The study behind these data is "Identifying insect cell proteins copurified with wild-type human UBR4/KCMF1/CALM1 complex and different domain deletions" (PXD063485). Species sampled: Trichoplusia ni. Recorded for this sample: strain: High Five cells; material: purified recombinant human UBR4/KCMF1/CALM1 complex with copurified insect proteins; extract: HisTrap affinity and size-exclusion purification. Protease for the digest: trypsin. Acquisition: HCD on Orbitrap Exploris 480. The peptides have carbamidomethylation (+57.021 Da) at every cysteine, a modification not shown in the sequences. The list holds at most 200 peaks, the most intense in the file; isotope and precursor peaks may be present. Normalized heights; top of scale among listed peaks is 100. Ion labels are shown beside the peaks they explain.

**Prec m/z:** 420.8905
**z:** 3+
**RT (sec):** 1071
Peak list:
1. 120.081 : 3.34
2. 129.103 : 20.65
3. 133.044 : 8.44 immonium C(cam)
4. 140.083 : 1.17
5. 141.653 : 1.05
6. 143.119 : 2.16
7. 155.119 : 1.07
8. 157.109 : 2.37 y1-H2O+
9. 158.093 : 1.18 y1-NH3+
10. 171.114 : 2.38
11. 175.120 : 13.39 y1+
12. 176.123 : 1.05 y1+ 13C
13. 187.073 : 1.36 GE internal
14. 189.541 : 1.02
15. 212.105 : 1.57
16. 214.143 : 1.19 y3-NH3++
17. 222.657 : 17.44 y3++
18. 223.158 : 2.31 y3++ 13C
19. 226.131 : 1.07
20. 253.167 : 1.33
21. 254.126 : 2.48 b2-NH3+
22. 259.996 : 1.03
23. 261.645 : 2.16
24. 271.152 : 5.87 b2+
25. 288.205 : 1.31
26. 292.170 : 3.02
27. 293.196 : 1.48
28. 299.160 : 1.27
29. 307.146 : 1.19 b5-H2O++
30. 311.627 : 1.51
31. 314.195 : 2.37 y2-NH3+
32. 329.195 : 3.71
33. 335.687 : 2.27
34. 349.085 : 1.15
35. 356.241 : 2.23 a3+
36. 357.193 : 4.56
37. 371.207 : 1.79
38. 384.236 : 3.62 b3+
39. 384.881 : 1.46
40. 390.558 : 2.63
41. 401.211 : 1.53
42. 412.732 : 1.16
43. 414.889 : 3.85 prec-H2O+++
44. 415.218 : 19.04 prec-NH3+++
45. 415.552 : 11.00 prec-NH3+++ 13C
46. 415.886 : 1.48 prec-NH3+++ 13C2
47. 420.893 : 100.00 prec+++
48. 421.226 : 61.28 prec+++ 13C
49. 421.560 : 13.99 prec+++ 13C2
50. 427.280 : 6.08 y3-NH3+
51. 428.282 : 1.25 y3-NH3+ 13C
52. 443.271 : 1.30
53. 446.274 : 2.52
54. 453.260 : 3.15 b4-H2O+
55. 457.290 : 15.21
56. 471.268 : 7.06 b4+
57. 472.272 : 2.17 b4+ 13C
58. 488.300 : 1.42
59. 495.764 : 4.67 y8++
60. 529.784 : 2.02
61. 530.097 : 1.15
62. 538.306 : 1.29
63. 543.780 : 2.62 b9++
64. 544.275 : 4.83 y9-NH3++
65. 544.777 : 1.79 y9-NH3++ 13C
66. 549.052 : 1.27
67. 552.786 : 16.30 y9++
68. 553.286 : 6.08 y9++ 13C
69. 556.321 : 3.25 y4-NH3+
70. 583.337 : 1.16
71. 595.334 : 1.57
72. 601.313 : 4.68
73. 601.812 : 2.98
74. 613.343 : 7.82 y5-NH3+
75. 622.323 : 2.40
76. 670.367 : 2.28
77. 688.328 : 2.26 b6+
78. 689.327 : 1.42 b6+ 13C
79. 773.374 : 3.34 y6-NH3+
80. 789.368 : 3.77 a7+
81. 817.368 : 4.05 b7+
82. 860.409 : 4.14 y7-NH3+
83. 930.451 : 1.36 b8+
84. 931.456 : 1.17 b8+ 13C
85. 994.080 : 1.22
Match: RNLSCGELRR (very high, 99%)
PTMs: only the fixed ones
Formula: C49H89N21O16S
Mass error: -1.6 ppm
Share of listed intensity explained: 77%
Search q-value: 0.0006
Organism: Trichoplusia ni
Order not fixed by the main ion series: C5-G6